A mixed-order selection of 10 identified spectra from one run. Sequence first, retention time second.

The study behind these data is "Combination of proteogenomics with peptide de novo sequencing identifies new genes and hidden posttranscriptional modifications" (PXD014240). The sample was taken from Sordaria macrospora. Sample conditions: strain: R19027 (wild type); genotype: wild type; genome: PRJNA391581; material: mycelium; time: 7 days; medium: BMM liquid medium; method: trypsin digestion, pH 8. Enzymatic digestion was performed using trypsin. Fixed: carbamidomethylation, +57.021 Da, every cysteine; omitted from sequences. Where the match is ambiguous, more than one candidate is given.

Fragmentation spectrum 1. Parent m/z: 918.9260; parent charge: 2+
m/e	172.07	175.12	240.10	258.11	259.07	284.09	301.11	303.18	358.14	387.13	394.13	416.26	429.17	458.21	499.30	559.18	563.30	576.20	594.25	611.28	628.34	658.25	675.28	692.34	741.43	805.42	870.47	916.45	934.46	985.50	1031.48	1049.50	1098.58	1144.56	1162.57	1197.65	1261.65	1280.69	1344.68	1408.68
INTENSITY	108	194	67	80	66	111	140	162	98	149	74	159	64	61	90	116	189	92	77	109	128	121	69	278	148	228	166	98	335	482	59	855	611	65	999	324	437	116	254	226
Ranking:
  GNEQM(ox)VLDELEM(ox)LQR - confident
Fragment assignments: 1162.57 is y9; 1049.50 is y8; 1098.58 is y9-CH4SO; 985.50 is y8-CH4SO; 1261.65 is y10; 934.46 is y7; 1197.65 is y10-CH4SO; 692.34 is y5; 1344.68 is y11-CH4SO; 805.42 is y6; 1408.68 is y11; 175.12 is y1; 563.30 is y4; 870.47 is y7-CH4SO; 303.18 is y2; 416.26 is y3; 741.43 is y6-CH4SO; 301.11 is b3; 628.34 is y5-CH4SO; 658.25 is b6-NH3; 559.18 is b5-NH3; 284.09 is b3-NH3; 611.28 is b6-CH4SO; 172.07 is b2; 916.45 is y7-H2O; 576.20 is b5; 499.30 is y4-CH4SO; 258.11 is internal-EQ; 675.28 is b6; 240.10 is internal-EQ-H2O; 1144.56 is y9-H2O; 429.17 is b4; 1031.48 is y8-H2O
RT: 72.8 min

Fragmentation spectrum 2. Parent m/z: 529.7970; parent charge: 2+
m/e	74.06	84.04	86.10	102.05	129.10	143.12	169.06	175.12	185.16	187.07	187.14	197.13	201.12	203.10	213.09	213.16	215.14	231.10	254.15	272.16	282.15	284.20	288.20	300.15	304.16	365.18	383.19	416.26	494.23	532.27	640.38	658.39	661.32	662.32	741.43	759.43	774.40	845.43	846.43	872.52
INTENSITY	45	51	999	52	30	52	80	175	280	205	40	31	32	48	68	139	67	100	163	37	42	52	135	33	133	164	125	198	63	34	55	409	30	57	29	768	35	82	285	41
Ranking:
  EGITELQLR - confident
Fragment assignments: 86.10 is imm L/I; 759.43 is y6; 658.39 is y5; 187.07 is b2; 416.26 is y3; 175.12 is y1; 288.20 is y2; 383.19 is b4-H2O; 231.10 is internal-TE; 169.06 is b2-H2O; 213.09 is internal-TE-H2O; 215.14 is internal-IT; 640.38 is y5-H2O; 102.05 is a1; 84.04 is imm E-H2O; 203.10 is internal-TE-CO; 74.06 is imm T; 282.15 is b3-H2O; 872.52 is y7; 187.14 is internal-IT-CO; 272.16 is a3; 300.15 is b3; 197.13 is internal-IT-H2O; 741.43 is y6-H2O
RT: 43.9 min

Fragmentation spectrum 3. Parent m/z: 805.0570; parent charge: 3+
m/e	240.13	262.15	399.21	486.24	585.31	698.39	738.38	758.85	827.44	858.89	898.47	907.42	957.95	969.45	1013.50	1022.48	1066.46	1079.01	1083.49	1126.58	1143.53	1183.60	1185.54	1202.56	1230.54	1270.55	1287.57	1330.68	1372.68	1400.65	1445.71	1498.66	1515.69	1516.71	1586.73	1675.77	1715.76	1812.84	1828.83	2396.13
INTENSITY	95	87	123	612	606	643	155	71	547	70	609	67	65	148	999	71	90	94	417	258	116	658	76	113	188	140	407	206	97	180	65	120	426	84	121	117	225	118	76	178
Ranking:
  KEIETHCANFGLDAELVSHSR - confident
Fragment assignments: 1013.50 is y9; 1183.60 is y11; 698.39 is y6; 486.24 is y4; 898.47 is y8; 585.31 is y5; 827.44 is y7; 1515.69 is b13; 1083.49 is b9; 1287.57 is b11; 1126.58 is y10; 1715.76 is b15; 1330.68 is y12; 1400.65 is b12; 738.38 is b6; 969.45 is b8; 1270.55 is b11-NH3; 399.21 is y3; 1586.73 is b14; 1498.66 is b13-NH3; 1812.84 is y16; 1675.77 is y15; 240.13 is b2-H2O; 1066.46 is b9-NH3; 262.15 is y2; 1828.83 is b16
RT: 37.3 min

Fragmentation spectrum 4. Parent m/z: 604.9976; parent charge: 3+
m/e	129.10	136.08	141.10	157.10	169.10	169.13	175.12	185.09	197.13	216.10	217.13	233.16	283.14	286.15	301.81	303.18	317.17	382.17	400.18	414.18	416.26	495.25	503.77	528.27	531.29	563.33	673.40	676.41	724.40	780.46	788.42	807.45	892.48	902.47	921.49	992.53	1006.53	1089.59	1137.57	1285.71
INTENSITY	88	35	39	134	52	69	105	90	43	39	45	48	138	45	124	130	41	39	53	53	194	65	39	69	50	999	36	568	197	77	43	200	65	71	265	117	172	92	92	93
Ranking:
  SPSQKPVPANMIFLGAR - confident
Fragment assignments: 563.33 is y5; 676.41 is y6; 921.49 is y8; 807.45 is y7; 724.40 is b7; 416.26 is y4; 1006.53 is b10; 283.14 is internal-PAN; 157.10 is a2; 303.18 is y3; 992.53 is y9; 175.12 is y1; 1285.71 is y12; 1089.59 is y10; 1137.57 is b11; 185.09 is b2; 528.27 is b5; 169.13 is internal-PV-CO; 495.25 is b10-NH3(2+); 892.48 is b9; 414.18 is internal-PANM; 400.18 is b4; 169.10 is internal-PA; 286.15 is y3-NH3; 197.13 is internal-PV; 503.77 is b10(2+); 216.10 is internal-SQ; 141.10 is internal-PA-CO; 382.17 is b4-H2O
RT: 51.6 min

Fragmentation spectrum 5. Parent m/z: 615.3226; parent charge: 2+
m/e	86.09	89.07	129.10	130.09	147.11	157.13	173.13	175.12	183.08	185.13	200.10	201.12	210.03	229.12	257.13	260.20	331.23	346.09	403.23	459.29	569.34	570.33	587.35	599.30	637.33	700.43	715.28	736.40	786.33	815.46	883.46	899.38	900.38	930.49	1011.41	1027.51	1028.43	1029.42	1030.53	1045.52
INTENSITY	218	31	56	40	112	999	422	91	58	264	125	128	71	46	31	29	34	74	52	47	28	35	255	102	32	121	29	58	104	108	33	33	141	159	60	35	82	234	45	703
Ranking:
  AIDDDIQQAIK - confident
Fragment assignments: 157.13 is a2; 1045.52 is y9; 185.13 is b2; 587.35 is y5; 930.49 is y8; 201.12 is internal-ID-CO; 700.43 is y6; 147.11 is y1; 815.46 is y7; 346.09 is internal-DDD; 129.10 is y1-H2O; 459.29 is y4; 229.12 is internal-ID; 130.09 is y1-NH3; 570.33 is y5-NH3; 1027.51 is y9-H2O; 331.23 is y3; 257.13 is internal-QQ; 260.20 is y2
Probably mixed in: AQFFVGQAAYK, charge 2, m/z 615.32; its peaks: 200.10 is b2; 637.33 is y6; 736.40 is y7; 883.46 is y8; 1030.53 is y9
RT: 43.2 min

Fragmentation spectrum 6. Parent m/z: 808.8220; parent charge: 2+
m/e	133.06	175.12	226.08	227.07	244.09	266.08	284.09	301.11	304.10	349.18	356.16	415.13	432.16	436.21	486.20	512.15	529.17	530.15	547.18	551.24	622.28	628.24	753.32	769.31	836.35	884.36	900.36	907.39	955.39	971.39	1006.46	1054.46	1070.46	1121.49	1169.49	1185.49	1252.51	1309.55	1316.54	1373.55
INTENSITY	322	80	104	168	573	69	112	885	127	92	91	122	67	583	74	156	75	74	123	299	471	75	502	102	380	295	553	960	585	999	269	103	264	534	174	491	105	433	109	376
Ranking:
  DQGMDVAM(ox)MADSSSR - probable
  DQGMDVAMM(ox)ADSSSR - unlikely
The fragments leave the site open.
Fragment assignments (first sequence): 971.39 is y9; 907.39 is y9-CH4SO; 301.11 is b3; 436.21 is y4; 244.09 is b2; 900.36 is y8; 1121.49 is y11-CH4SO; 753.32 is y7; 1185.49 is y11; 622.28 is y6; 1309.55 is y13-CH4SO; 836.35 is y8-CH4SO; 1373.55 is y13; 551.24 is y5; 1006.46 is y10-CH4SO; 1070.46 is y10; 227.07 is b2-NH3; 304.10 is internal-GMD; 547.18 is b5; 415.13 is b4-NH3; 284.09 is b3-NH3; 226.08 is b2-H2O; 349.18 is y3; 175.12 is y1; 628.24 is b6-H2O; 529.17 is b5-H2O; 530.15 is b5-NH3; 486.20 is y9(2+); 432.16 is b4
RT: 41.6 min

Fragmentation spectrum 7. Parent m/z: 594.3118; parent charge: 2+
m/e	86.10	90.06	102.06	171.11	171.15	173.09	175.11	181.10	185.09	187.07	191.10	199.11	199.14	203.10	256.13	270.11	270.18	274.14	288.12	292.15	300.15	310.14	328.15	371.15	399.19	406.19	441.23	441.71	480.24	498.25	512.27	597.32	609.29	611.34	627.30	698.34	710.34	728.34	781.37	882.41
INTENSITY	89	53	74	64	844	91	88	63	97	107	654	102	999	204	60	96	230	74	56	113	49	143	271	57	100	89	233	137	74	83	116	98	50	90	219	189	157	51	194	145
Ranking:
  VVAPTELGETTA - confident
Fragment assignments: 199.14 is b2; 171.15 is a2; 191.10 is y2; 328.15 is internal-PTE; 441.23 is internal-PTEL; 270.18 is b3; 627.30 is internal-PTELGE; 203.10 is internal-TT; 310.14 is internal-PTE-H2O; 292.15 is y3; 187.07 is internal-GE; 399.19 is internal-APTE; 597.32 is b6; 185.09 is internal-TT-H2O; 270.11 is internal-GET-H2O; 173.09 is y2-H2O; 86.10 is imm L/I; 175.11 is internal-TT-CO; 498.25 is internal-PTELG; 274.14 is y3-H2O; 102.06 is imm E; 171.11 is internal-VA; 288.12 is internal-GET; 90.06 is y1; 300.15 is internal-ELG
RT: 48.0 min

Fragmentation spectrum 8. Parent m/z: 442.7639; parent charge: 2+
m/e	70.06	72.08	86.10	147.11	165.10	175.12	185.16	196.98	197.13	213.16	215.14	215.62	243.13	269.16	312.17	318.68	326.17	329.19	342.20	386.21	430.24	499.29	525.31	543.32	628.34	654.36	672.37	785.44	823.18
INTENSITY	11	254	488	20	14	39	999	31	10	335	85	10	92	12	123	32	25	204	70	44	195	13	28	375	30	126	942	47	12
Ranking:
  VIELTPGR - confident
Fragment assignments: 185.16 is a2; 672.37 is y6; 86.10 is imm L/I; 543.32 is y5; 213.16 is b2; 72.08 is imm V; 329.19 is y3; 430.24 is y4; 654.36 is y6-H2O; 312.17 is y3-NH3; 243.13 is internal-IE; 215.14 is internal-LT; 342.20 is b3; 175.12 is y1; 525.31 is y5-H2O; 70.06 is imm P; 215.62 is y4(2+); 197.13 is internal-LT-H2O
RT: 28.8 min

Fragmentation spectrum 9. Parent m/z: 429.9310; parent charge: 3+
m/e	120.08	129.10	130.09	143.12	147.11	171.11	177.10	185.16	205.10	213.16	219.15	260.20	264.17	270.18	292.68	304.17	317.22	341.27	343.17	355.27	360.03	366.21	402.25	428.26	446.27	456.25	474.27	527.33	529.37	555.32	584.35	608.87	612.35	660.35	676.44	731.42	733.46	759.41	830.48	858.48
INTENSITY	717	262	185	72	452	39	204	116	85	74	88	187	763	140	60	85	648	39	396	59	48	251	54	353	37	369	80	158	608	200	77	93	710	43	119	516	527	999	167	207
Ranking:
  ADRLVGFVLGLK - confident
Fragment assignments: 759.41 is b7; 120.08 is imm F; 612.35 is b6; 317.22 is y3; 529.37 is y5; 733.46 is y7; 731.42 is a7; 147.11 is y1; 343.17 is b3; 456.25 is b4; 428.26 is a4; 129.10 is y1-H2O; 858.48 is b8; 177.10 is internal-GF-CO; 555.32 is b5; 260.20 is y2; 130.09 is y1-NH3; 830.48 is a8; 527.33 is a5; 270.18 is internal-LVG; 676.44 is y6; 185.16 is internal-LV-CO; 608.87 is y11(2+); 205.10 is internal-GF; 304.17 is internal-VGF; 584.35 is a6; 213.16 is internal-LV; 143.12 is internal-LG-CO; 171.11 is internal-LG
RT: 64.7 min

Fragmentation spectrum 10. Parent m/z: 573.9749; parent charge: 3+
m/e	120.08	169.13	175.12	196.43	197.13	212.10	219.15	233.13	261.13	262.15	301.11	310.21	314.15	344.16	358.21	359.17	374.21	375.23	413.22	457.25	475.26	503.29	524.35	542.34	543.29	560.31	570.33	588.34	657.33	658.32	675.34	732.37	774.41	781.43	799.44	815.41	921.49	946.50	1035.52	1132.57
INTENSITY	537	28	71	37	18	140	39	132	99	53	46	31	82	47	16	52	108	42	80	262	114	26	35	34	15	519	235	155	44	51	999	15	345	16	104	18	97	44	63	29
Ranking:
  M(ox)ILTLPNFVDGQLSR - confident
Fragment assignments: 675.34 is y6; 560.31 is y5; 774.41 is y7; 457.25 is b4-H2O; 570.33 is b5-H2O; 588.34 is b5; 212.10 is internal-PN; 233.13 is a2; 475.26 is b4; 374.21 is b3; 799.44 is b7; 261.13 is b2; 921.49 is y8; 175.12 is y1; 1035.52 is y9; 262.15 is y2; 359.17 is internal-PNF; 658.32 is y6-NH3; 301.11 is internal-DGQ; 946.50 is b8; 657.33 is y6-H2O; 375.23 is y3; 524.35 is b5-CH4SO; 310.21 is b3-CH4SO; 1132.57 is y10; 503.29 is y4; 197.13 is b2-CH4SO; 781.43 is b7-H2O; 358.21 is y3-NH3; 543.29 is y5-NH3
RT: 81.0 min